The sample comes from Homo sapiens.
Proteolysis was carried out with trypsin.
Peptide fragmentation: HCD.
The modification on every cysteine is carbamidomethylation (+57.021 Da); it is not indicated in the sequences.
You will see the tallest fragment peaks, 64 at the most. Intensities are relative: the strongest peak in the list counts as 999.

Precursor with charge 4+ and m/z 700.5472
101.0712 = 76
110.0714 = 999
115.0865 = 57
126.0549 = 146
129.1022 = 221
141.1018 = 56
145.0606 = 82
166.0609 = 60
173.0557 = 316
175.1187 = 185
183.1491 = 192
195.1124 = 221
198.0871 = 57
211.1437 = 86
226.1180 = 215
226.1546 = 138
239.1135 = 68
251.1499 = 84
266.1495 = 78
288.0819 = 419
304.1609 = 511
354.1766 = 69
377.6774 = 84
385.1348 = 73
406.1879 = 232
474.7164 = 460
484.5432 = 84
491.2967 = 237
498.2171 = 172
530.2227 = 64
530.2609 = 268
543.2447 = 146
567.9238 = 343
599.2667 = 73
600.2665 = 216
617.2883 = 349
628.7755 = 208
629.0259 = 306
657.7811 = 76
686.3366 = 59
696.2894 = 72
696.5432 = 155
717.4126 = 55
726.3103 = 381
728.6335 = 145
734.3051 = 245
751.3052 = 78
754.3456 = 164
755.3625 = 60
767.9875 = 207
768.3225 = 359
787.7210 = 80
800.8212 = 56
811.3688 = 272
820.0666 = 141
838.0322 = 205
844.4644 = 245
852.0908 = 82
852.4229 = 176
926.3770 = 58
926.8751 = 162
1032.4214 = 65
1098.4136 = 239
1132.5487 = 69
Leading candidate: N(+0.98)GDPLTHCSDLHHDNHHGHSPEER
Confidence in the match: 0.99
Could also be: none
Modified residues: deamidation on N1; Chemical formula: C113H163N41O42S; Monoisotopic mass: 2798.1600 Da; Mass error: -0.1 ppm; Intensity explained: 74%; Precursor neutral mass: 2798.160 Da
Peaks accounted for:
  175.1187 y1
  304.1609 y2
  530.2609 y4
  617.2883 y5
  754.3456 y6
  377.6774 y6^2
  811.3688 y7
  406.1879 y7^2
  474.7164 y8^2
  543.2447 y9^2
  600.2665 y10^2
  657.7811 y11^2
  726.3103 y12^2
  484.5432 y12^3
  567.9238 y14^3
  1032.4214 y17^2
  734.3051 y18^3
  767.9875 y19^3
  838.0322 y21^3
  628.7755 y21^4
  173.0557 b2
  288.0819 b3
  385.1348 b4
  498.2171 b5
  599.2667 b6
  1098.4136 b10
  800.8212 b14^2
  926.3770 b16^2
  145.0606 a2
  696.2894 precursor-NH3^4
  183.1491 internal PL-CO
  211.1437 internal PL
  239.1135 internal TH
  251.1499 internal LH
  110.0714 immonium H
  629.0259 y21^4+i
  696.5432 precursor-NH3^4+i
  768.3225 y19^3+i